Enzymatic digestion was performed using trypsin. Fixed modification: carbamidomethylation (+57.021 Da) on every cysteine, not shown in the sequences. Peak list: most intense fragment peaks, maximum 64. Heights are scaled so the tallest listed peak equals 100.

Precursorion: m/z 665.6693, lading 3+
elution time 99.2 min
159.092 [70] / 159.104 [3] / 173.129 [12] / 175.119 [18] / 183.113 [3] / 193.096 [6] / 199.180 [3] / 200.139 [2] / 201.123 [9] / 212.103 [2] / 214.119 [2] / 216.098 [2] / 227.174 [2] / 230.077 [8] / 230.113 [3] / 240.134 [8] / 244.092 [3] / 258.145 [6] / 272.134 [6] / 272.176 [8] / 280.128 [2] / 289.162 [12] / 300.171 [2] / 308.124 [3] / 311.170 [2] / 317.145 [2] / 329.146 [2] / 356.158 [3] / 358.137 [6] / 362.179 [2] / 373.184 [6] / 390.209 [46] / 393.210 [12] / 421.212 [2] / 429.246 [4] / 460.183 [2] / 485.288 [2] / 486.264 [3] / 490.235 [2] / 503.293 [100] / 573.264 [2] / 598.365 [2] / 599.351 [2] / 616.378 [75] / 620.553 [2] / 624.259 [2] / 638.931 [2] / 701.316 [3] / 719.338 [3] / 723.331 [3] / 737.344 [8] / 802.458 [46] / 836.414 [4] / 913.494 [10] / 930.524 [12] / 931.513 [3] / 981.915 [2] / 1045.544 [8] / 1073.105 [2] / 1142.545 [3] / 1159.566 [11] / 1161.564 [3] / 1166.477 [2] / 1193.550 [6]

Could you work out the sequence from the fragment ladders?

The precursor m/z of 665.6693 at charge 3+ translates to a neutral mass of 1993.986 Da.

y ions read from the C-terminal end; the starting point is water plus a proton (19.018):
y1 175.119: +156.101 = R
y2 289.162: +114.043 = N
y3 390.209: +101.047 = T
y4 503.293: +113.084 = L/I
y5 616.378: +113.085 = L/I
y6 802.458: +186.080 = W
y7 930.524: +128.066 = Q
y8 1045.544: +115.020 = D
Gap from the last y ion to MH+: 949.45 = an unassigned stretch

In the b series, reading runs from the N-terminus and begins at a proton (1.007):
b2 201.123: +200.116 = possibly L/I + S, or T + V
b3 258.145: +57.022 = G
b4 421.212: +163.067 = Y
b? 737.344: +316.132 = possibly C(+57.02) + R
b? 836.414: +99.070 = V
b? 1193.550: +357.136 = an unassigned stretch

Joining the ladders at b 836.414 and y 1045.544: 114.04 = N

These steps get as far as {200.116}GY{316.132}VNDQWLLTNR, leaving the gaps open. L = Leu or Ile.

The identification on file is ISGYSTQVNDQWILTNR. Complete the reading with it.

200.116 Da is IS, whose residues add up to 200.116.
316.132 Da is STQ, whose residues add up to 316.138.
Total: 1993.986 Da calculated, 1993.986 Da from the precursor.

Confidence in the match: 0.99
Matched peaks:
Imm-W: 159.09
a2: 173.13
y1: 175.12
b2-H2O: 183.11
int. IL-CO: 199.18
b2: 201.12
int. TQ-H2O: 212.10
int. VN: 214.12
int. TN: 216.10
int. IL: 227.17
int. ND: 230.08
int. TQ: 230.11
b3-H2O: 240.13
int. DQ: 244.09
b3: 258.15
y2-NH3: 272.13
int. WI-CO: 272.18
y2: 289.16
int. WI: 300.17
int. SGY: 308.12
int. STQ: 317.15
int. VND: 329.15
int. NDQ: 358.14
y3-NH3: 373.18
y3: 390.21
b4: 421.21
y4-H2O: 485.29
y4-NH3: 486.26
b5-H2O: 490.24
y4: 503.29
y5-H2O: 598.37
y5-NH3: 599.35
y5: 616.38
b7-H2O: 719.34
b7: 737.34
y6: 802.46
b8: 836.41
y7-NH3: 913.49
y7: 930.52
y8: 1045.54
b11: 1193.55